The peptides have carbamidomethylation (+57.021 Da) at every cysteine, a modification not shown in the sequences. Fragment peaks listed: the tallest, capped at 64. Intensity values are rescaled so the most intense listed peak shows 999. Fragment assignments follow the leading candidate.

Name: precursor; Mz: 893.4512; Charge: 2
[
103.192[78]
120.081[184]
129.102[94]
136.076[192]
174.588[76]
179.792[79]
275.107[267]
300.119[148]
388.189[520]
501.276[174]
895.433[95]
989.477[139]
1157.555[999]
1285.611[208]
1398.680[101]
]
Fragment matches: 1157.555: y11, 388.189: b3, 275.107: b2, 1285.611: y12, 136.076: imm Y, 501.276: b4, 989.477: y9, 1398.680: y13
Candidates, best first:
#1 [+26.0157]-TM[+15.9949]LLQPAGSLGSYSYR - 40%

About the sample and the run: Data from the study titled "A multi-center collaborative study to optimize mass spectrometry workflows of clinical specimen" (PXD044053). Origin (species): Homo sapiens. The proteins underwent trypsin digestion. The data were collected using HCD fragmentation.